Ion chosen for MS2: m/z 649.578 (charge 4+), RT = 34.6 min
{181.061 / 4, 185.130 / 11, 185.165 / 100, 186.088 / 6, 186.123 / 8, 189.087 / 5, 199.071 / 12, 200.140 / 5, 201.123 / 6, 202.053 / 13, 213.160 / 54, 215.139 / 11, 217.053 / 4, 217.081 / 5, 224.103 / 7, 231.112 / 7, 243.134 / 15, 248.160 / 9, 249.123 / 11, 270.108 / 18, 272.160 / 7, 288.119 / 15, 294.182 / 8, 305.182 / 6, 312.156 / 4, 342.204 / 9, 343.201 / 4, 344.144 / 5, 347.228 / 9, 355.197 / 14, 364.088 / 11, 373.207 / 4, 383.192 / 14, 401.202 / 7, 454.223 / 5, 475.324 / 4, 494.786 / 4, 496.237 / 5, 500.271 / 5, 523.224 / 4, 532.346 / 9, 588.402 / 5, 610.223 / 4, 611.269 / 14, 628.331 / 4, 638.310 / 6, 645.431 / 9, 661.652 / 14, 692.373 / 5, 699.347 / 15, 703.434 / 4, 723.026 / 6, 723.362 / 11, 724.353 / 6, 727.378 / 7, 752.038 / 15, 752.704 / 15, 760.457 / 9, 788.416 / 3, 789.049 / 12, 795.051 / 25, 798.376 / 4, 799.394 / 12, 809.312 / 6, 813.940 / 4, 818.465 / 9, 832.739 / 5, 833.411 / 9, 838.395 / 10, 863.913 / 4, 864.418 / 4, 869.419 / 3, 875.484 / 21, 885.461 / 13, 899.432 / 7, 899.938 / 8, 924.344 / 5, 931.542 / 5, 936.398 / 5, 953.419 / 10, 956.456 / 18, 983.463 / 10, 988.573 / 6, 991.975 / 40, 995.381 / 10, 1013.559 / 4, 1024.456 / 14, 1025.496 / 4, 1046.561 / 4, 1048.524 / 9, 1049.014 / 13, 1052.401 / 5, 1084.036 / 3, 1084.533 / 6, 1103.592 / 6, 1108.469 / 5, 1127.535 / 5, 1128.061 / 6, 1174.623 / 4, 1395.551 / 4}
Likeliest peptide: VLESAIANAEHNDGADIDDLK[Carbamidomethyl]VTK
Confidence: 60%
Next best: VLESAIANAEHNDGADIDD[Carbamidomethyl]LKVTK [5%]; VLESAIANAEHNDGADID[Carbamidomethyl]DLKVTK [5%]
Same sequence; the site is what is uncertain.
Observed mass: 2594.283 Da
Marked peaks (top candidate): 185.17 = a2; 213.16 = b2; 991.98 = y18 2+; 795.05 = y22 3+; 875.48 = y7; 956.46 = y17 2+; 270.11 = int. ESA-H2O; 752.04 = y21 3+; 288.12 = int. ESA; 699.35 = y19 3+; 243.13 = int. LE; 661.65 = y18 3+; 199.07 = int. ES-H2O; 799.39 = y14 2+; 215.14 = int. LE-CO; 723.36 = y20 3+ iso1; 185.13 = int. AI; 983.46 = y18-NH3 2+; 532.35 = y4; 342.20 = b3; 347.23 = y3; 760.46 = y6; 1048.52 = y19 2+; 248.16 = y2; 645.43 = y5; 899.94 = y16 2+ iso1; 272.16 = int. SAI; 899.43 = y16 2+; 401.20 = int. LESA; 1103.59 = y9; 723.03 = y20 3+; 988.57 = y8; 186.09 = int. AN; 201.12 = int. VT; 1084.53 = y20 2+ iso1; 832.74 = y23 3+; 217.08 = int. ES; 189.09 = int. ES-CO; 500.27 = b5; 344.14 = int. DID; 864.42 = y15 2+ iso1; 1174.62 = y10; 343.20 = int. SAIA; 494.79 = y8 2+; 863.91 = y15 2+; 1084.04 = y20 2+

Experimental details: Enzyme: trypsin. Ions fragmented via HCD.